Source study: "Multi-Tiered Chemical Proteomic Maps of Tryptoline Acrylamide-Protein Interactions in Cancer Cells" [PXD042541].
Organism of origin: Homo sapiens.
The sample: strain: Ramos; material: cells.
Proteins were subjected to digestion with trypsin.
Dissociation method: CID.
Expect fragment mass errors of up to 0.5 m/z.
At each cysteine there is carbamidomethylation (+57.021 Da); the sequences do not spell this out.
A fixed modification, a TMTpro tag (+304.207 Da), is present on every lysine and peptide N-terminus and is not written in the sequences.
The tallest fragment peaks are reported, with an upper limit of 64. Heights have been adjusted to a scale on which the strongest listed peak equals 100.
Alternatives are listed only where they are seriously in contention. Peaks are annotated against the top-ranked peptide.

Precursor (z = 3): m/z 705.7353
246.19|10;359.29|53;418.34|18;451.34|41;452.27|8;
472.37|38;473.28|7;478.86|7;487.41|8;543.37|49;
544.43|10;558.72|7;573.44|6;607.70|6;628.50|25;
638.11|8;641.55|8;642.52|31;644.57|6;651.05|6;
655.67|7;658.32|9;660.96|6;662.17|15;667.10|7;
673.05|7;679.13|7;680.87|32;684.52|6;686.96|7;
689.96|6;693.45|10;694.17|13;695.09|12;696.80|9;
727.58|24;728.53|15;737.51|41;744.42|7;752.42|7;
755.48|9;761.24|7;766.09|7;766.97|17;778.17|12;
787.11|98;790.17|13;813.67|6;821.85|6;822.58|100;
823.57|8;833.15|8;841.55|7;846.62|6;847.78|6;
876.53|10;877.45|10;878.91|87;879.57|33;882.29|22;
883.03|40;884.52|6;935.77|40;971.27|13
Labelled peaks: y2 246.19, y3 359.29, y4 472.37, y5 543.37, y6 642.52, y7 755.48, y8 884.52, y11 2+ 638.11, y13 2+ 744.42, b1 418.34, b3 628.50, b4 727.58, b5 841.55, b9 2+ 680.87, b11 2+ 787.11, b12 2+ 822.58, b13 2+ 878.91, b14 2+ 935.77, b15 2+ 971.27, b11-H2O 2+ 778.17, a2 487.41, b10 2+ or y7-H2O 737.51, y4 isotope 473.28, y5 isotope 544.43, b4 isotope 728.53
Top candidate: LPIVNDCDELVAIIAR
Confidence: 0.99
Could also be: n/a
Modifications: only the fixed ones
Formula: C87[13C]7H160N22[15N]2O28S
Calculated mass: 2114.1730 Da
Error: +5.2 ppm
Backbone bonds with an ion: 12 of 15
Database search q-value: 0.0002
Protein: Inosine-5'-monophosphate dehydrogenase 1 (IMPDH1, P20839)
Observed mass: 2114.184 Da